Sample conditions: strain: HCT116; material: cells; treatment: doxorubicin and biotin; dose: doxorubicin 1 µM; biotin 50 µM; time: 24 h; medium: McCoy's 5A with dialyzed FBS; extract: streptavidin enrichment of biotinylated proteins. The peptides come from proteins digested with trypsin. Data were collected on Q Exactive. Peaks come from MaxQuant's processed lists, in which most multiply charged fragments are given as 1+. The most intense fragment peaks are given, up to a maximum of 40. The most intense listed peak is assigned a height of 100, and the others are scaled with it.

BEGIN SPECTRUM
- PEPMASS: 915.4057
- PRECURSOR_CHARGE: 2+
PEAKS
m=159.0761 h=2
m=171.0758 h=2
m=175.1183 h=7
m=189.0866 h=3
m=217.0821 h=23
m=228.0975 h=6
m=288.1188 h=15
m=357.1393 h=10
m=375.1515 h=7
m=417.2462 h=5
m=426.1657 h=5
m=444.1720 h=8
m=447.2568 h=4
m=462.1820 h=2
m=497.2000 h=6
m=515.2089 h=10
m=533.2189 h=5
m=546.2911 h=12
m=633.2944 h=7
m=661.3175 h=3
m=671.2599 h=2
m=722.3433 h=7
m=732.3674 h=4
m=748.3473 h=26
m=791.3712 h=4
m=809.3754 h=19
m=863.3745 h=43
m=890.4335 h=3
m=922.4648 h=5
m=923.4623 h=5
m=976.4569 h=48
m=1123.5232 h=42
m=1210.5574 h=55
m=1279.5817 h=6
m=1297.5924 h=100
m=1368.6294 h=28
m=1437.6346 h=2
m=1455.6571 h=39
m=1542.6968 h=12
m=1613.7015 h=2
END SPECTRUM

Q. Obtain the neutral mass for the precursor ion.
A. The neutral mass is 1828.797 Da, from (m/z − 1.00728) × 2.

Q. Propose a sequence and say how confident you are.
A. TDASSASSFLDSDELER
Confidence in the match: 0.99

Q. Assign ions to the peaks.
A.
m/z 159.0761: internal AS
m/z 175.1183: y(1)
m/z 189.0866: a(2)
m/z 217.0821: b(2)
m/z 288.1188: b(3)
m/z 357.1393: b(4)-H2O
m/z 375.1515: b(4)
m/z 417.2462: y(3)
m/z 444.1720: b(5)-H2O
m/z 462.1820: b(5)
m/z 515.2089: b(6)-H2O
m/z 533.2189: b(6)
m/z 546.2911: y(4)
m/z 661.3175: y(5)
m/z 748.3473: y(6)
m/z 863.3745: y(7)
m/z 976.4569: y(8)
m/z 1123.5232: y(9)
m/z 1210.5574: y(10)
m/z 1279.5817: y(11)-H2O
m/z 1297.5924: y(11)
m/z 1368.6294: y(12)
m/z 1455.6571: y(13)
m/z 1542.6968: y(14)